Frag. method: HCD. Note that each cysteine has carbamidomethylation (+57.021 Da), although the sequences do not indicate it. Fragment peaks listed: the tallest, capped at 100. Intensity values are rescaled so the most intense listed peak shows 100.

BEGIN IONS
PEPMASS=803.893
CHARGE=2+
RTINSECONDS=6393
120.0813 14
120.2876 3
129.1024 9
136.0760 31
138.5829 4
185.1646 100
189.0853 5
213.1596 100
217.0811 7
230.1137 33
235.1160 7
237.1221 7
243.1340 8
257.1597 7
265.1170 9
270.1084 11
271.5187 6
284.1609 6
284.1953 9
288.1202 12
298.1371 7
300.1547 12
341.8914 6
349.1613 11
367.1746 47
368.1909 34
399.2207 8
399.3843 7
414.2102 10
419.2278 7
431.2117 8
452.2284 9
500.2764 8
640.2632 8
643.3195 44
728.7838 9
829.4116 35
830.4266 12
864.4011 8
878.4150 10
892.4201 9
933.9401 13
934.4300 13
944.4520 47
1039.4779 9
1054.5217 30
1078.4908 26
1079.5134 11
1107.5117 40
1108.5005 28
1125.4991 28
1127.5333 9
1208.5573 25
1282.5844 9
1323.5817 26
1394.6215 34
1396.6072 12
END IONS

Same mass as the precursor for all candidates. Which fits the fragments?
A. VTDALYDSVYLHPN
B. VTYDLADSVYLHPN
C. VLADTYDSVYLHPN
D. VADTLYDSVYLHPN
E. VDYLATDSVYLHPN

Answer: C (VLADTYDSVYLHPN).

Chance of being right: 99%
Assignments: 136.0760 (imm Y), 185.1646 (a2), 189.0853 (DT-CO internal), 213.1596 (b2), 217.0811 (DT internal), 230.1137 (y2), 237.1221 (TY-CO internal), 265.1170 (TY internal), 270.1084 (ADT-H2O internal), 284.1953 (b3), 288.1202 (ADT internal), 300.1547 (LAD internal), 349.1613 (y3-H2O), 367.1746 (y3), 399.2207 (b4), 414.2102 (YLH internal), 500.2764 (b5), 643.3195 (y5), 829.4116 (y7), 944.4520 (y8), 1107.5117 (y9), 1127.5333 (b10), 1208.5573 (y10), 1323.5817 (y11), 1394.6215 (y12)